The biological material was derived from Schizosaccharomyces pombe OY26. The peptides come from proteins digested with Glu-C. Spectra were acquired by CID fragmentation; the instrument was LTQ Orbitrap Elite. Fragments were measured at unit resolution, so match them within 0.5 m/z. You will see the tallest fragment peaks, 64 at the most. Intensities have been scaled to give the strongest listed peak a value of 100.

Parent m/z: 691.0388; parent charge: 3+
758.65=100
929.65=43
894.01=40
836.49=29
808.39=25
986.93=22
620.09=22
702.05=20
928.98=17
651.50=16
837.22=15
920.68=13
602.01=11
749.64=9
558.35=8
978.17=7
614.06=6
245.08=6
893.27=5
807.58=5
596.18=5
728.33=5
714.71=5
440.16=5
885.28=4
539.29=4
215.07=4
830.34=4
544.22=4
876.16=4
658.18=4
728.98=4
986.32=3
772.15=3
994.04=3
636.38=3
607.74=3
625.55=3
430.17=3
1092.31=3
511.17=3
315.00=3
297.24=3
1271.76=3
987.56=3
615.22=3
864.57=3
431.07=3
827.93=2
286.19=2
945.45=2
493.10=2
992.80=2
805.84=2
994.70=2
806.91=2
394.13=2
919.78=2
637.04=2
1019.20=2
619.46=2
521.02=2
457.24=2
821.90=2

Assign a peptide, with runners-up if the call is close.
VDANGVLTVSAVDKSGKGKPE
ID confidence: confident, 99%

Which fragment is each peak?
y2+	245.08
y4+	430.17
y8+	830.34
y9+	945.45
y12++	602.01
y13++	651.50
y14++	702.05
y15++	758.65
y16++	808.39
y17++	836.49
y19++	928.98
y19+++	620.09
y20++	986.93
b2+	215.07
b3+	286.19
b5+	457.24
b15++	728.98
y15-H2O++	749.64
b5-NH3+	440.16

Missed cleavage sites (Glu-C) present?
Missed cleavages: none.